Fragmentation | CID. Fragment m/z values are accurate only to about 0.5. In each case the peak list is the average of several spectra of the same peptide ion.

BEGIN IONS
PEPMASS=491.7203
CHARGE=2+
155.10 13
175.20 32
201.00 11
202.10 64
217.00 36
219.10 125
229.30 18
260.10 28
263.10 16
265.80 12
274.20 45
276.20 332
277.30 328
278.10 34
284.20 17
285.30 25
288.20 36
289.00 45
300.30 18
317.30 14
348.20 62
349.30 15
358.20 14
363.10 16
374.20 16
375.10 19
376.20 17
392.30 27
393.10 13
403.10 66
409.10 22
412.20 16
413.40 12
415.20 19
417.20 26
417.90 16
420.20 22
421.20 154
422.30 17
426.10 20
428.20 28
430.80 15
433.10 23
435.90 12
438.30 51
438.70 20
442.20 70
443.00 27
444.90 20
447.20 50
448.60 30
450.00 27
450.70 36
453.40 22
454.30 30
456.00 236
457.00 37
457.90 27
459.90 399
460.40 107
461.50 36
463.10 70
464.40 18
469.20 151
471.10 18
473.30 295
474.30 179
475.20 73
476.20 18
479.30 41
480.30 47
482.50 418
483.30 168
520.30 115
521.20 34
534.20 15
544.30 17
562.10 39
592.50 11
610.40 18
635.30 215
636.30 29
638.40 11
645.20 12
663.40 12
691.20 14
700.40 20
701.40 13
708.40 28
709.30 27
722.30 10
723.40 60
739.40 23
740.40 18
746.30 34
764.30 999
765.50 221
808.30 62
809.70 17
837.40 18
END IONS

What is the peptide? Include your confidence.
  AM[Oxidation]EDVM[Oxidation]VR	near certain

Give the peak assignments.
y1 175.20
b2 219.10
y2 274.20
b3 348.20
y3 421.20
y3 isotope 422.30
y7++ 456.00
b4 463.10
prec-H2O++ 482.50
y4 520.30
y4 isotope 521.20
y5 635.30
y5 isotope 636.30
y6-H2O 746.30
y6 764.30
b7 808.30

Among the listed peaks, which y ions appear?
y1, y2, y3, y4, y5, y6 and y7.

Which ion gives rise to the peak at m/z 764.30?
Ion y6 is the peak at m/z 764.30: the last 6 residues (EDVMVR), charge 1+.

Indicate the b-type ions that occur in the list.
b2, b3, b4 and b7.

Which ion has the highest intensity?
m/z 764.30 is labelled y6, which refers to the last 6 residues (EDVMVR), charge 1+.